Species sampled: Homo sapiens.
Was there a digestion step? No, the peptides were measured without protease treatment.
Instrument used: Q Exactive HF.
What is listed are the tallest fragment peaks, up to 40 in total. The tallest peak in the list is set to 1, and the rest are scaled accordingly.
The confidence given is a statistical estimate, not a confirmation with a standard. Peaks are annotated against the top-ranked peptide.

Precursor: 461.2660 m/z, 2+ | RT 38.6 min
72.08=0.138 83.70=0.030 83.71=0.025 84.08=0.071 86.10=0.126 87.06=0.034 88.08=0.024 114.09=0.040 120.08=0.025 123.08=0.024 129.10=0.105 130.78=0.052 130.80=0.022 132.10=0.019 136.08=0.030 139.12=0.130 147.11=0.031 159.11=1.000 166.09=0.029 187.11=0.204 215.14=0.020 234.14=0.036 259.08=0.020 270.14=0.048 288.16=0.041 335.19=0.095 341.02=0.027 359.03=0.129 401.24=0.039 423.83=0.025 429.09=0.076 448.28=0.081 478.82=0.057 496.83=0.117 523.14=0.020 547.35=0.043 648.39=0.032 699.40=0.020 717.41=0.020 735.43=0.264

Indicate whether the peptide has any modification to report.
No.

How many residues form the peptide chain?
Length: 9 residues.

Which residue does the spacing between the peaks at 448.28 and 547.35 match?
The interval measures 99.07 and matches valine (V), residue mass 99.07.

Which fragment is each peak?
147.11 → y1 +K
234.14 → y2 +S
335.19 → y3 +T
448.28 → y4 +L
547.35 → y5 +V
648.39 → y6 +T
735.43 → y7 +S
187.11 → b2 +SV
129.10 → y1-H2O
717.41 → y7-H2O
159.11 → a2
215.14 → internal LT
270.14 → internal VST-H2O
288.16 → internal VST
401.24 → internal STVL
72.08 → Imm-V
84.08 → Imm-K-NH3
86.10 → Imm-L/I

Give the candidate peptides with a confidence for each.
SVSTVLTSK (99%)

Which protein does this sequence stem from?
Hemoglobin subunit alpha (HBA1, P69905), residues 132 to 140.

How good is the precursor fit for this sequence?
Referenced to the computed m/z of 461.2662, the error is -0.4 ppm.